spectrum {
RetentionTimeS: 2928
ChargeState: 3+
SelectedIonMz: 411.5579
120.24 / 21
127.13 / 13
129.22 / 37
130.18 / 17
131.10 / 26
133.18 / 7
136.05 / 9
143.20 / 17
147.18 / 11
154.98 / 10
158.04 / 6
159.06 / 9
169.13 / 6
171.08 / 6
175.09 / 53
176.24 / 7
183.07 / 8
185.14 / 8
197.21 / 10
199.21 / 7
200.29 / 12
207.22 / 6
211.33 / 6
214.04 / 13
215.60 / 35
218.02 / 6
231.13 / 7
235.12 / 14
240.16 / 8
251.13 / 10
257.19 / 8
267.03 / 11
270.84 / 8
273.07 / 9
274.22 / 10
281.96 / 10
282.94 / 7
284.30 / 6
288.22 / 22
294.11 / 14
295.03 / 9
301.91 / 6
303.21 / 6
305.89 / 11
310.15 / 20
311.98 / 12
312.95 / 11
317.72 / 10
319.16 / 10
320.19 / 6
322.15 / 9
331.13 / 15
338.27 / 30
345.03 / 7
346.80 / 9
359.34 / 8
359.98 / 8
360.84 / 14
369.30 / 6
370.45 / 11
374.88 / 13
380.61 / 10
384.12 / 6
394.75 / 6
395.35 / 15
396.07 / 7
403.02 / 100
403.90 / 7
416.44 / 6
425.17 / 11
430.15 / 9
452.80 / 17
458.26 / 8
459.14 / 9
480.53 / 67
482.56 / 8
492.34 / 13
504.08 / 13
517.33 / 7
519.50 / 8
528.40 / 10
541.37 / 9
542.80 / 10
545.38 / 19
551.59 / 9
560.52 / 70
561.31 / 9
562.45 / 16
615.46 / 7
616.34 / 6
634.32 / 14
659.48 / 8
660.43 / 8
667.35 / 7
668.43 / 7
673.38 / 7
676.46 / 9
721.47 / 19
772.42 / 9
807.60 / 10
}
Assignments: 175.09 -> y1, 430.15 -> y3, 215.60 -> y3^2, 545.38 -> y4, 676.46 -> y5, 395.35 -> y6^2, 480.53 -> y8^2, 560.52 -> y9^2, 274.22 -> b2, 158.04 -> y1-NH3, 303.21 -> a3, 331.13 -> y2 or b3
Best hit: LC(cam)GLLMDVRR, 99%
Precursor mass error: -0.9 ppm
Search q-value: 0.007
From protein: Acetyl-coenzyme A carboxylase carboxyl transferase subunit beta (accD, A9VWE8)
Location: 278-287
Taxon: Methylorubrum extorquens
Measured neutral mass: 1231.652 Da
Order not fixed by the main ion series: G3-L4, V8-R9

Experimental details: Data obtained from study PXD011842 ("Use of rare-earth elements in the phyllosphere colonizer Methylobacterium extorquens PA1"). Sample species: Methylorubrum extorquens PA1. Sample details: strain: PA1; material: bacterial cells; setting: in planta (Arabidopsis thaliana phyllosphere). Proteolytic enzyme: trypsin. Precursors were fragmented using HCD; instrument: Orbitrap Fusion. Fragment m/z values are accurate only to about 0.5.